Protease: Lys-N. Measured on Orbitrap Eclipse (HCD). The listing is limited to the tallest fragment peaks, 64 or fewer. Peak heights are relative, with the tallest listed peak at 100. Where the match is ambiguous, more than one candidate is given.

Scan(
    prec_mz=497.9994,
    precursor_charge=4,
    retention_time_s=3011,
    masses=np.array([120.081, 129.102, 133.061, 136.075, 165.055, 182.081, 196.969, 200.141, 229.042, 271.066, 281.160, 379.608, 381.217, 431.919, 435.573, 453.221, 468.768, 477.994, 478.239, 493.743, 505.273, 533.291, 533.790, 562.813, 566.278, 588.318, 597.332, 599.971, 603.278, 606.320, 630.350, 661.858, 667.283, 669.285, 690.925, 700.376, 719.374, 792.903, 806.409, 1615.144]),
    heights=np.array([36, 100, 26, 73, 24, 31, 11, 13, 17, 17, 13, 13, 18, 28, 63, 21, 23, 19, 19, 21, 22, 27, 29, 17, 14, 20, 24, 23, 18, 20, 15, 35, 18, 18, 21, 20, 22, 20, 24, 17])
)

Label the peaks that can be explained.
182.081 is y1 | 468.768 is y7(2+) | 533.291 is y8(2+) | 597.332 is y9(2+) | 661.858 is y10(2+) | 719.374 is y11(2+) | 792.903 is y12(2+) | 667.283 is b5 | 806.409 is y6-NH3 | 603.278 is b5-CH4SO | 493.743 is prec-NH3(4+) | 120.081 is immonium F | 136.075 is immonium Y | 533.790 is y8(2+) isotope

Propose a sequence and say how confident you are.
KM(+15.99)EFDEKELRREISY
P(correct): 0.99

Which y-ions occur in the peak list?
y1, y7, y8, y9, y10, y11 and y12.